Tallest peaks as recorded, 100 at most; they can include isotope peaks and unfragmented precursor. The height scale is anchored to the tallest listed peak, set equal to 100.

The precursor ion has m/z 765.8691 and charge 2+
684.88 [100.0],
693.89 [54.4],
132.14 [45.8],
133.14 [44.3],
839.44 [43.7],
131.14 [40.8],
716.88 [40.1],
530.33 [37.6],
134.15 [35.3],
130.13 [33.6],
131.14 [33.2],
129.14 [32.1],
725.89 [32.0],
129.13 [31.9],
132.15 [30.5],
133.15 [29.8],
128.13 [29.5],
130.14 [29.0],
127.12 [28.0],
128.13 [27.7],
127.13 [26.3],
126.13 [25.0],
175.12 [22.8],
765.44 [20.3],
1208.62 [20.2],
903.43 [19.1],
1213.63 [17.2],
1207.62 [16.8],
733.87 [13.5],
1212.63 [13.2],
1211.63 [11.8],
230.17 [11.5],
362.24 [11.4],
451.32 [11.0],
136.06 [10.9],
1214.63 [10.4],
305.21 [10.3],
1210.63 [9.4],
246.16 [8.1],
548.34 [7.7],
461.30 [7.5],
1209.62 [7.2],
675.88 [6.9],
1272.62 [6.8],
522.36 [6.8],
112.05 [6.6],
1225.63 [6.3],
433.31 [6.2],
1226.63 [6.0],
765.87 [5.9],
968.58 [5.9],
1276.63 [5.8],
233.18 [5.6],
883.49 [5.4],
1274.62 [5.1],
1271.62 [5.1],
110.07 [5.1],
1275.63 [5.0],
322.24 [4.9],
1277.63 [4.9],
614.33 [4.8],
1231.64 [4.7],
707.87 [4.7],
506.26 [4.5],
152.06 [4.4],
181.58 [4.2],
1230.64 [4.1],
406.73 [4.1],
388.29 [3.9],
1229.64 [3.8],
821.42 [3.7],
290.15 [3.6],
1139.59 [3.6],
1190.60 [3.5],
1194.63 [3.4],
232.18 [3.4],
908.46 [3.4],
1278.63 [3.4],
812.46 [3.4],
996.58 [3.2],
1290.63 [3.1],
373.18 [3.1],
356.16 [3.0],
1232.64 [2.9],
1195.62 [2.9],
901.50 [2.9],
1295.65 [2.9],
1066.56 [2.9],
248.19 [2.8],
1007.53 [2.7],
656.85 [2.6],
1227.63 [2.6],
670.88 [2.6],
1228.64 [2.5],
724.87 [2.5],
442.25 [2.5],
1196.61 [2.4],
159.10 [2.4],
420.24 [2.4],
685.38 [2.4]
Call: [+304.2071]-GVS[+79.9663]PQGAIM[+15.9949]DR, 99%
Monoisotopic mass: 1529.7234 Da | Mass error: +0.2 ppm | Intensity explained: 58% | From protein: Neutrophil cytosol factor 4 (Ncf4, P97369) | Protein positions: 159-169 | Observed mass: 1529.724 Da
Marked peaks: tag reporter = 132.14, tag reporter = 133.14, y8-CH4SO = 839.44, tag reporter = 131.14, precursor-H3PO4^2 = 716.88, b3-H3PO4 = 530.33, tag reporter = 134.15, tag reporter = 130.13, tag reporter = 131.14, tag reporter = 129.14, tag reporter = 129.13, tag reporter = 132.15, tag reporter = 133.15, tag reporter = 128.13, tag reporter = 130.14, tag reporter = 127.12, tag reporter = 128.13, tag reporter = 127.13, tag reporter = 126.13, y1 = 175.12, y8 = 903.43, precursor-CH4SO^2 = 733.87, b1 = 362.24, whole tag = 305.21, b2 = 461.30, a2 = 433.31, precursor^2 = 765.87, b7-H3PO4 = 883.49, y6-CH4SO = 614.33, y2 = 290.15, b6-H3PO4 = 812.46, b8-H3PO4 = 996.58, y3-CH4SO = 373.18

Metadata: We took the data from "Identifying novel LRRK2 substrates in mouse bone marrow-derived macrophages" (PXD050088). Origin (species): Mus musculus. Conditions of this sample: material: bone marrow-derived macrophages. The peptides result from digestion with trypsin. How were the spectra acquired? On Orbitrap Eclipse, using HCD.